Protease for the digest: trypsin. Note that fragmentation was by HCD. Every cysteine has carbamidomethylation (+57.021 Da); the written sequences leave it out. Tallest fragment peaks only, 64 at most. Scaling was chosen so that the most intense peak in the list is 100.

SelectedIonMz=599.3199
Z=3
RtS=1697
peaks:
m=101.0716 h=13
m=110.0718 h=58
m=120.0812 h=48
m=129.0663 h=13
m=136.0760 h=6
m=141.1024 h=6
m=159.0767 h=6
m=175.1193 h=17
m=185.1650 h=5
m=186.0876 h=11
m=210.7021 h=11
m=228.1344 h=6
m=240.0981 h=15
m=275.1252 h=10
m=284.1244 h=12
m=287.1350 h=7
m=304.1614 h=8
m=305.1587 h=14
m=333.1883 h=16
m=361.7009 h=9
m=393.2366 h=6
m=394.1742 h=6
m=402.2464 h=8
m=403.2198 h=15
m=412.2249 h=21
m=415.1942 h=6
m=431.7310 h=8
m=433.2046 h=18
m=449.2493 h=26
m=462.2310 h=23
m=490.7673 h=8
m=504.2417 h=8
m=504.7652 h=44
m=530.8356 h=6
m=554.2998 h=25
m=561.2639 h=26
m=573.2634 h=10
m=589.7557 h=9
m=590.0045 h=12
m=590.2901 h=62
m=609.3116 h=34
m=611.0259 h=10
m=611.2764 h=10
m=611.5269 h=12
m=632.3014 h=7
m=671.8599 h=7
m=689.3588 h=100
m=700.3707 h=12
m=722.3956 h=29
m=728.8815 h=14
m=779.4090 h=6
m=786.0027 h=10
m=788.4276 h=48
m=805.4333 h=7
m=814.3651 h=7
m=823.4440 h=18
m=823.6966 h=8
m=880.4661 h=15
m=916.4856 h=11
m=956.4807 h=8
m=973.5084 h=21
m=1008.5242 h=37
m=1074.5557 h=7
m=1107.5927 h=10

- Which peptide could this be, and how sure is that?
  * RHVTDLTGQVVQEGTR [99%]

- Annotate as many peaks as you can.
  689.36 y6
590.29 y5
110.07 imm(H)
788.43 y7
504.77 b9 2+
1008.52 b9
609.31 b5
722.40 b6
554.30 b10 2+
462.23 y4
412.22 b7 2+
973.51 y9
823.44 b7
175.12 y1
333.19 y3
880.47 b8
403.22 b7-H2O 2+
305.16 b5 2+
101.07 imm(Q)
186.09 int GQ
916.49 y8
573.26 y5-NH3
1107.59 b10
361.70 b6 2+
431.73 b8-H2O 2+
956.48 y9-NH3
1074.56 y10
287.14 y5-NH3 2+
805.43 b7-H2O
228.13 int QV
159.08 int TG
393.24 b3

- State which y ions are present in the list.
  y1, y3, y4, y5, y6, y7, y8, y9 and y10.

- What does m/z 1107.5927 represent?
  The identity of the m/z 1107.5927 peak is b10: the first 10 residues (RHVTDLTGQV), charge 1+.

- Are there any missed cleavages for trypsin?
  No cut occurred after R1, so the count is 1.

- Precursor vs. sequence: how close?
  The theoretical value, m/z 599.3185, yields a relative error of +2.3 ppm.